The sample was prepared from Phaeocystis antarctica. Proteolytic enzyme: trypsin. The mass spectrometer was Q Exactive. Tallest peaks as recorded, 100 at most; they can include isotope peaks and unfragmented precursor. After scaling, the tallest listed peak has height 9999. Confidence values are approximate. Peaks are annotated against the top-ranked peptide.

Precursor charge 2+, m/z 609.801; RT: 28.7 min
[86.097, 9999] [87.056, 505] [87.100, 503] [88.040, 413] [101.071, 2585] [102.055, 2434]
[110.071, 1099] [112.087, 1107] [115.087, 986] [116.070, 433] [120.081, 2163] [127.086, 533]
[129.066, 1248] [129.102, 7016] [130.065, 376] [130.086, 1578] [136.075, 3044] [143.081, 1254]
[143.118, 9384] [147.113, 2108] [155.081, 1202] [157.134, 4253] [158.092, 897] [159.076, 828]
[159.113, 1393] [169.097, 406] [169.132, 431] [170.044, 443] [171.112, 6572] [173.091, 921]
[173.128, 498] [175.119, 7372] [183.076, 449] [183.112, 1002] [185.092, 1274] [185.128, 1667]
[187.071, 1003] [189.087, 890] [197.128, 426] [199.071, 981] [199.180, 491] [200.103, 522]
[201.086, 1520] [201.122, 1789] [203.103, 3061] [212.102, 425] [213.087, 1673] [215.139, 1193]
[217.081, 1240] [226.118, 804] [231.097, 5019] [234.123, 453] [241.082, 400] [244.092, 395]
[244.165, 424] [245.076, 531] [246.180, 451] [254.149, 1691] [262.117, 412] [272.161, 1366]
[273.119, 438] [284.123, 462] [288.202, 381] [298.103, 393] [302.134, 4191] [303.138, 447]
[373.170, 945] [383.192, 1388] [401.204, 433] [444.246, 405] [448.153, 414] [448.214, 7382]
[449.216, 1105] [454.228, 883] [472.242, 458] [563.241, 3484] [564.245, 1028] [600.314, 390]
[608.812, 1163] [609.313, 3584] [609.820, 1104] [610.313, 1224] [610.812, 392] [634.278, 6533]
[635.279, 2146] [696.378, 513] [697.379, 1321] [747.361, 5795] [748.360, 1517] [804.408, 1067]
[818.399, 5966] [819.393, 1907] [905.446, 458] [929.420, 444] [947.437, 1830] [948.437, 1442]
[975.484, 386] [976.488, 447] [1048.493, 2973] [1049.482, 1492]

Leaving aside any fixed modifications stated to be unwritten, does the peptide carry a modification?
The answer is no.

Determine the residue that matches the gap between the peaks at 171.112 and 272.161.
gap=101.049; residue=threonine (T); residue mass=101.048

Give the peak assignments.
175.119 y1, 448.214 y4, 563.241 y5, 634.278 y6, 747.361 y7, 818.399 y8, 947.437 y9, 1048.493 y10, 171.112 b2, 272.161 b3, 401.204 b4, 472.242 b5, 158.092 y1-NH3, 273.119 y2-NH3, 254.149 b3-H2O, 383.192 b4-H2O, 454.228 b5-H2O, 143.118 a2, 244.165 a3, 444.246 a5, 157.134 int(AL-CO), 159.076 int(GT), 173.091 int(EA-CO), 173.128 int(VT-CO), 183.076 int(EA-H2O), 183.112 int(VT-H2O), 185.128 int(AL), 187.071 int(AD), 189.087 int(TD-CO), 199.071 int(TD-H2O), 201.086 int(EA), 201.122 int(VT), 203.103 int(TE-CO), 213.087 int(TE-H2O), 217.081 int(TD), 231.097 int(TE), 244.092 int(ADG), 284.123 int(TEA-H2O), 302.134 int(TEA), 86.097 imm(L/I), 88.040 imm(D), 102.055 imm(E), 112.087 imm(R-NH3), 87.100 imm(L/I) M+1, 303.138 int(TEA) M+1, 449.216 y4 M+1, 564.245 y5 M+1, 635.279 y6 M+1, 748.360 y7 M+1, 948.437 y9 M+1

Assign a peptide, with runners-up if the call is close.
AVTEALADGTDR [99%]